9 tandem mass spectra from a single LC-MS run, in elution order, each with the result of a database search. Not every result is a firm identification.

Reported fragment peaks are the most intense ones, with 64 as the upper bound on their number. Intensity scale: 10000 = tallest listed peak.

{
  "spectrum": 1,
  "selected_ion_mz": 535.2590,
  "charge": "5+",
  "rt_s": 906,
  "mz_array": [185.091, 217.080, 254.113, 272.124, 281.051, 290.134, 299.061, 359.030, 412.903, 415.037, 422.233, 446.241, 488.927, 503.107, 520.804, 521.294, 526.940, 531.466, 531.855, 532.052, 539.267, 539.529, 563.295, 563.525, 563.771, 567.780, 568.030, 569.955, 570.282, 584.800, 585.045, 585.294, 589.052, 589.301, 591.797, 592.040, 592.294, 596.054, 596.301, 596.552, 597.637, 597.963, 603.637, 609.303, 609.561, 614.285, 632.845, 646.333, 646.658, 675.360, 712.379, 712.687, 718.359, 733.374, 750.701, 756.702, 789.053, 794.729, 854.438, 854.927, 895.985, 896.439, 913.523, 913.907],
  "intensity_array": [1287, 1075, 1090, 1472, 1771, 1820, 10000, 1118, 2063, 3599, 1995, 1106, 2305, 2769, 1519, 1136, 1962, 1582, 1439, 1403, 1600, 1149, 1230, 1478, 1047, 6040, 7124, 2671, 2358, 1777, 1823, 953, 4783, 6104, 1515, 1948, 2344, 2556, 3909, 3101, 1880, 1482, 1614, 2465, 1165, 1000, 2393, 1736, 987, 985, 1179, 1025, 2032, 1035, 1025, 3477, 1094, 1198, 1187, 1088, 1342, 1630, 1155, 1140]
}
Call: SLRMTSELESSLTSM(ox)DWLPQLTM (45%); else SLRM(ox)TSELESSLTSMDWLPQLTM (10%); else RDGSRHPGSSHRDTASHVQSSPVQS (5%)
Annotation (first sequence): 589.30 (b5), 567.78 (b10 2+), 718.36 (b13 2+), 531.86 (precursor-NH3 5+), 532.05 (precursor-NH3 5+ 13C)

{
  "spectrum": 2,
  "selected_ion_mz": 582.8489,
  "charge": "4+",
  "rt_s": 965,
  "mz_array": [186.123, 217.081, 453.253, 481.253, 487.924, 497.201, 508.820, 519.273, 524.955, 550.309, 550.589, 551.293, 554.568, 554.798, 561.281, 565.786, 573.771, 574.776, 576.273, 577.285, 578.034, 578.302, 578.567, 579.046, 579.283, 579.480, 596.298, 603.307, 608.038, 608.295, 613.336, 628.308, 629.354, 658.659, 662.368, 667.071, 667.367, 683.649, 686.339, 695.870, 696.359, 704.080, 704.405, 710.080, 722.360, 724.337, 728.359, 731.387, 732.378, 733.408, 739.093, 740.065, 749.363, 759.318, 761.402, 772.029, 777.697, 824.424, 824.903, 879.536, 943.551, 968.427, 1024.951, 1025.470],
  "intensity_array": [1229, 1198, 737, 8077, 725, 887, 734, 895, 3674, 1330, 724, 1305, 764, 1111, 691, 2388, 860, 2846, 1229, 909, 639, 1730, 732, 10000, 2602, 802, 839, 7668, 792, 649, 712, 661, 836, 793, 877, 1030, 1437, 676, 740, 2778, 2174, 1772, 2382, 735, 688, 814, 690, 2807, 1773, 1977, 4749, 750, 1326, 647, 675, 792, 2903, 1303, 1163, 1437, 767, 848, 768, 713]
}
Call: ISELKAEAVKKDRRKKLTQS (90%)
Chemical formula: C100H182N32O31 | Share of listed intensity explained: 11% | Order not fixed by the main ion series: A6-D12, R13-S20
Annotation: 508.82 (y8 2+), 879.54 (y15 2+), 943.55 (y16 2+), 667.07 (y17 3+), 710.08 (y18 3+), 739.09 (y19 3+), 554.57 (y19 4+), 217.08 (y2-NH3)

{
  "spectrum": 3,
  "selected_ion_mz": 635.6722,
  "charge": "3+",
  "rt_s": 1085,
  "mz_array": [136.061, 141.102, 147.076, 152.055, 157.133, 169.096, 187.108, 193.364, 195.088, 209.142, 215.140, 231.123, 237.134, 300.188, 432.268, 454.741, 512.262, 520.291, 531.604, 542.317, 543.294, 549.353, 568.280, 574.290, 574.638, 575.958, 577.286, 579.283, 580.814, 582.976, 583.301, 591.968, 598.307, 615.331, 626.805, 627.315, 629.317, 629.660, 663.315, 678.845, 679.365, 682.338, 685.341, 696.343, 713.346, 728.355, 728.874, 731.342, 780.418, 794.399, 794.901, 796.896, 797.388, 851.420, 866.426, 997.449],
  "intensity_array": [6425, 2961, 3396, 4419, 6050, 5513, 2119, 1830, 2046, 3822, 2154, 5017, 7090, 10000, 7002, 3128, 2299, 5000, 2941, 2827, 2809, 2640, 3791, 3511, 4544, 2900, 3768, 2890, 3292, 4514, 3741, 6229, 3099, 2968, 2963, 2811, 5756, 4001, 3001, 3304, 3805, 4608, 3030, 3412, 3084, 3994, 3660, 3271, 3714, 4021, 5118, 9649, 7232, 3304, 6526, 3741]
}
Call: ALKHVSDDMKTHKNPAL (90%)
Chemical formula: C82H137N25O25S | Share of listed intensity explained: 32% | Order not fixed by the main ion series: A1-K3, S6-D8, M9-H12, K13-N14, P15-L17
Annotation: 300.19 (y3), 520.29 (y9 2+), 678.85 (y12 2+), 728.36 (y13 2+), 796.90 (y14 2+), 549.35 (b5), 866.43 (b8), 682.34 (b12 2+), 626.81 (y11-NH3 2+), 432.27 (b4-H2O), 794.40 (b14-H2O 2+), 794.90 (b14-NH3 2+), 157.13 (a2), 629.66 (precursor-H2O 3+)

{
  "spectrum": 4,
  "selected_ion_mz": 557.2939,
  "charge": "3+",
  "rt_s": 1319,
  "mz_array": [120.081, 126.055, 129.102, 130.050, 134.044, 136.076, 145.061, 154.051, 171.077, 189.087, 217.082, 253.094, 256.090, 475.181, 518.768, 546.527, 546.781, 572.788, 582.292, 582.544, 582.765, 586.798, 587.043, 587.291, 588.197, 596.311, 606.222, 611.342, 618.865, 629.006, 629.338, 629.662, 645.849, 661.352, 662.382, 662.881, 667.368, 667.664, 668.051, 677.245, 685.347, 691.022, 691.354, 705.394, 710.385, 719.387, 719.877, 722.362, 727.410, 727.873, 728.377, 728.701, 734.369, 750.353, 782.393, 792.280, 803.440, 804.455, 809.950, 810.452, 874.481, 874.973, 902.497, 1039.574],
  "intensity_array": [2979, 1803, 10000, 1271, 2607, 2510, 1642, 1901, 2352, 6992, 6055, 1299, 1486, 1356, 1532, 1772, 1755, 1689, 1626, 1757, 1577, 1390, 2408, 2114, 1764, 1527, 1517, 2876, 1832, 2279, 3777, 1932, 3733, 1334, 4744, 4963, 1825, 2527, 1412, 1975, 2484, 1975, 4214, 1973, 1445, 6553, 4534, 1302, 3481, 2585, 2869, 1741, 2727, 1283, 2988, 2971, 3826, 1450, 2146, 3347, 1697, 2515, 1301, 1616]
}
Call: SETGAGKHVPRAVFVD (99%)
Chemical formula: C73H116N22O23 | Share of listed intensity explained: 26% | Order not fixed by the main ion series: S1-E2, T3-K7, P10-A12
Annotation: 134.04 (y1), 803.44 (y7), 902.50 (y8), 1039.57 (y9), 727.41 (y14 2+), 217.08 (b2), 596.31 (b12 2+), 645.85 (b13 2+), 719.39 (b14 2+), 750.35 (b8-H2O), 710.39 (b14-H2O 2+), 189.09 (a2), 120.08 (F immonium)

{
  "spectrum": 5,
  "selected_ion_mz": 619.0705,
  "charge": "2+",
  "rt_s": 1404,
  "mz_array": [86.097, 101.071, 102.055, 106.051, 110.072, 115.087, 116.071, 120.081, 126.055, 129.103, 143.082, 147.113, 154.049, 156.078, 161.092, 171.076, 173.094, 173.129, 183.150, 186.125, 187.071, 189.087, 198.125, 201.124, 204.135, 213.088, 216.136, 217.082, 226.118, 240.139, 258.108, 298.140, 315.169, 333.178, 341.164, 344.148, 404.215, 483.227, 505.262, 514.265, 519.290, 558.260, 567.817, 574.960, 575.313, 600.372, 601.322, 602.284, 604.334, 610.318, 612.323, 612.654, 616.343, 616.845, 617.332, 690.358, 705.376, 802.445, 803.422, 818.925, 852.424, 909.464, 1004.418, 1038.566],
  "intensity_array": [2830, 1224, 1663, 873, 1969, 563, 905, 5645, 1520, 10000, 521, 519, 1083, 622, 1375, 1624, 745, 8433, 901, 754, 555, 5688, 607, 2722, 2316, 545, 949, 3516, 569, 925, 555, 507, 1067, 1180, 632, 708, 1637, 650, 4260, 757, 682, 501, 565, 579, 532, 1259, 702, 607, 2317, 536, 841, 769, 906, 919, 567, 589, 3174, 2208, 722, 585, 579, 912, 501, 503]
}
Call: not identified
Part of the spectrum fits: SEETKENEGFTVTAEGK/3 at m/z 619.29, with 147.11 (y1), 204.14 (y2), 217.08 (b2), 333.18 (y3), 404.22 (y4), 505.26 (y5), 604.33 (y6), 705.38 (y7), 909.46 (y9), 1004.42 (b9)

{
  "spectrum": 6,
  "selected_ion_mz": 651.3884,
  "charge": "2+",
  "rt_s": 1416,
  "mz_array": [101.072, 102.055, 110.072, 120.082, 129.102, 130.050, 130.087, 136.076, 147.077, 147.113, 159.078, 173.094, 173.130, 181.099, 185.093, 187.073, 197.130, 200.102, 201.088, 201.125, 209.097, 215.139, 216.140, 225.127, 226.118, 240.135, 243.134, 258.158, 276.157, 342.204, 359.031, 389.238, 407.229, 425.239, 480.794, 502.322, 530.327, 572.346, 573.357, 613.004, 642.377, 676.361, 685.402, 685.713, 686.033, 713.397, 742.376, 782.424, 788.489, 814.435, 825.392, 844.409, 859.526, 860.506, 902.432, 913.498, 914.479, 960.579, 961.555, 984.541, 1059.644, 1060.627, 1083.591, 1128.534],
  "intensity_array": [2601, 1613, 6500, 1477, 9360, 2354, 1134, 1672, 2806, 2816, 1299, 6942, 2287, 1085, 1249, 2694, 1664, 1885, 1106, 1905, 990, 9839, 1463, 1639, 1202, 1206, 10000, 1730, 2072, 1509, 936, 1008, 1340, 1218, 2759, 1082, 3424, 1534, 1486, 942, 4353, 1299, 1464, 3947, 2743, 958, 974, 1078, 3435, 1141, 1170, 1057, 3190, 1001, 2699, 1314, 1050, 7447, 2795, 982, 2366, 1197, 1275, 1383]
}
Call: ELVTASKAIIEK (99%)
Chemical formula: C58H104N14O19 | Share of listed intensity explained: 55% | Order not fixed by the main ion series: E1-L2, S6-K7
Annotation: 147.11 (y1), 276.16 (y2), 389.24 (y3), 502.32 (y4), 573.36 (y5), 788.49 (y7), 859.53 (y8), 960.58 (y9), 480.79 (y9 2+), 1059.64 (y10), 530.33 (y10 2+), 243.13 (b2), 342.20 (b3), 129.10 (y1-H2O), 130.09 (y1-NH3), 225.13 (b2-H2O), 425.24 (b4-H2O), 102.06 (a1), 215.14 (a2), 642.38 (precursor-H2O 2+), 159.08 (internal-AS), 173.09 (internal-TA), 173.13 (internal-VT-CO), 201.13 (internal-VT)

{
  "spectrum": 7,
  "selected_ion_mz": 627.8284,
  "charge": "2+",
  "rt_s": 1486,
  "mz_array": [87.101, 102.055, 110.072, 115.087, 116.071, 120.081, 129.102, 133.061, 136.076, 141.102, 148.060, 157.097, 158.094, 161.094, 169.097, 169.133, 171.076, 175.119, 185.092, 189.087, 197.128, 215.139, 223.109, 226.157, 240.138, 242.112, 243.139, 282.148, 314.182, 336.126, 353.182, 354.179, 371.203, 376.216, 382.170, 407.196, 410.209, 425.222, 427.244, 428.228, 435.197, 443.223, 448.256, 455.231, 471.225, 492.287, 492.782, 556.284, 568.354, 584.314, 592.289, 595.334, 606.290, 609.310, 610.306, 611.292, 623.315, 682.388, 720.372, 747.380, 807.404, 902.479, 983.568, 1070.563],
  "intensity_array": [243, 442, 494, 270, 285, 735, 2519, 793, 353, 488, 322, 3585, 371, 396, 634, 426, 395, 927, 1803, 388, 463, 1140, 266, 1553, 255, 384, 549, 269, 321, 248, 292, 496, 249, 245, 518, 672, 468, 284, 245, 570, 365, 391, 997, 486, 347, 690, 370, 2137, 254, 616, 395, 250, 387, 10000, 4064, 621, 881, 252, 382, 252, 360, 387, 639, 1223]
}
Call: SPPAGPSNVPKFG (90%)
Chemical formula: C57H87N15O17 | Share of listed intensity explained: 23% | Order not fixed by the main ion series: P6-V9, P10-K11, F12-G13
Annotation: 223.11 (y2), 448.26 (y4), 902.48 (y9), 1070.56 (y11), 584.31 (y12 2+), 185.09 (b2), 282.15 (b3), 353.18 (b4), 410.21 (b5), 807.40 (b9), 443.22 (y9-NH3 2+), 157.10 (a2), 242.11 (internal-GPS), 120.08 (F immonium)

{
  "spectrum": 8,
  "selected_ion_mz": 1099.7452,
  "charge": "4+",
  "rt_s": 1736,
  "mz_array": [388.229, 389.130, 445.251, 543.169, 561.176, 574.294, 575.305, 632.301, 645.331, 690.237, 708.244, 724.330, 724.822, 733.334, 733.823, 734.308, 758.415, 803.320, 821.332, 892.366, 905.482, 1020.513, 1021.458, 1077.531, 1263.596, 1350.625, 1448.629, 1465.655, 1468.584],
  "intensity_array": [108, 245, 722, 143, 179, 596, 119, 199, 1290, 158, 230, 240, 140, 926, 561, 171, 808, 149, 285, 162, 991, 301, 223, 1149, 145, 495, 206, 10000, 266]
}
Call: no confident match

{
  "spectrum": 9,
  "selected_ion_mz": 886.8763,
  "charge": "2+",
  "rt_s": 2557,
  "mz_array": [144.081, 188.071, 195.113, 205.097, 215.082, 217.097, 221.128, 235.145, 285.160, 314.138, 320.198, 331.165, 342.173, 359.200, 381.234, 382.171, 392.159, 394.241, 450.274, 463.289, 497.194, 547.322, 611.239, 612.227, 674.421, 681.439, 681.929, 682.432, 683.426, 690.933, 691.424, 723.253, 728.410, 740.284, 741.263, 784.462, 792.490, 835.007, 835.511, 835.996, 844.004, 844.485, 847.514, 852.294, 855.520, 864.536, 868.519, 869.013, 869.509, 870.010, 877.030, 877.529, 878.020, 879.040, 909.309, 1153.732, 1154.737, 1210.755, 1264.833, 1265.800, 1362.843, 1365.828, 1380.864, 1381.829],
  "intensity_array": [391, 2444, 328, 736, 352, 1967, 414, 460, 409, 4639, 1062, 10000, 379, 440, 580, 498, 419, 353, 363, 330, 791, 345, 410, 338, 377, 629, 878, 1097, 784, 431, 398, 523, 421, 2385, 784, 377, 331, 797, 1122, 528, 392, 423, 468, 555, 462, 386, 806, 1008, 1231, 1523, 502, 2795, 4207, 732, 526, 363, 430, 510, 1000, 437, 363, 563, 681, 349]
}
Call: unidentified

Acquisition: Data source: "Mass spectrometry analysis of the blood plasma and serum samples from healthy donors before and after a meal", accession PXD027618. The sample analysed here came from Homo sapiens. Recorded for this sample: material: blood serum; clinical group: healthy; extract: endogenous peptides (below 10 kDa ultrafiltrate, C18 desalted). Which protease was used? None; the peptides were measured undigested. Data were collected on Q Exactive HF.